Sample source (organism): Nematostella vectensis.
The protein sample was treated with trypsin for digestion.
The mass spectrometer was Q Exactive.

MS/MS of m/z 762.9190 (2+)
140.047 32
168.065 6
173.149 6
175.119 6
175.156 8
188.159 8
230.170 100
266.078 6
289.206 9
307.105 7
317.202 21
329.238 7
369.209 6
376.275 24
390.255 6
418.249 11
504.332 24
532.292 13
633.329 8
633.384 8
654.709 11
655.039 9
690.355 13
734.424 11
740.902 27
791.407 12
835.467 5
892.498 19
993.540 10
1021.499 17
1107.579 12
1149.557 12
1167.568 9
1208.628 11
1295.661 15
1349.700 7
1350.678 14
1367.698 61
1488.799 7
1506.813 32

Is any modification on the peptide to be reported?
Modified: yes (a TMT 6/10/11-plex tag on the N-terminus and a TMT 6/10/11-plex tag on K10).

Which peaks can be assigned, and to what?
376.275,y1
504.332,y2
734.424,y4
835.467,y5
892.498,y6
993.540,y7
1107.579,y8
1208.628,y9
317.202,b1
418.249,b2
532.292,b3
690.355,b5
791.407,b6
1021.499,b8
1149.557,b9
289.206,a1
390.255,a2
230.170,intact tag

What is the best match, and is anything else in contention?
(+229.16)-STNTGTTEQK(+229.16) - almost certain

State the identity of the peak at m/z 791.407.
m/z 791.407, ion b6, the first 6 residues (STNTGT), charge 1+.

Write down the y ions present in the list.
y1, y2, y4, y5, y6, y7, y8 and y9.